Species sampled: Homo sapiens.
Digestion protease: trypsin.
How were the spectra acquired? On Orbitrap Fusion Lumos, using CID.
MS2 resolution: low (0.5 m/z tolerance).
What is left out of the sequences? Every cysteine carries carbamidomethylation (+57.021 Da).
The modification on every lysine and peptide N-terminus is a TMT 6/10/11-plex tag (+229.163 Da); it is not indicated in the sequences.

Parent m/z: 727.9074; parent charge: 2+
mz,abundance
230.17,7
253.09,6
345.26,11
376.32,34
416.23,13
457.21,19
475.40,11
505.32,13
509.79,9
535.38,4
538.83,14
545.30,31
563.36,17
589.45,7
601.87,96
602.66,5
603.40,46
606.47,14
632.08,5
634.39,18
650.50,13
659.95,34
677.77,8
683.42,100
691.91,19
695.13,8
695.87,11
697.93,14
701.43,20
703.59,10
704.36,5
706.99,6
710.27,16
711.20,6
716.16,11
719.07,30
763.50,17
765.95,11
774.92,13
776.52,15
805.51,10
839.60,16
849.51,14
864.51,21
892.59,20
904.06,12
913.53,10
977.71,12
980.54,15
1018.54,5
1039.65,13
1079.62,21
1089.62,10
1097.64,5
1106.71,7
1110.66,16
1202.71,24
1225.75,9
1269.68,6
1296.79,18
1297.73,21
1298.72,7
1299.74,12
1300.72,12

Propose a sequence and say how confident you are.
DAFSAQMVK, probability 99%

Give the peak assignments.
{"y1": 376.32, "y2": 475.40, "y3": 606.47, "y5": 805.51, "y6": 892.59, "y7": 1039.65, "y8": 1110.66, "b1": 345.26, "b2": 416.23, "b3": 563.36, "b4": 650.50, "b6": 849.51, "b7": 980.54, "b8": 1079.62, "y3-NH3": 589.45, "b3-H2O": 545.30, "a3": 535.38, "p-H2O^2+": 719.07}

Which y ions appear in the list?
y1, y2, y3, y5, y6, y7 and y8.

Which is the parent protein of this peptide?
Histone-lysine N-methyltransferase, H3 lysine-36 specific (NSD1, Q96L73), residues 1032 to 1040.

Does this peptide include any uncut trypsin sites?
There are none.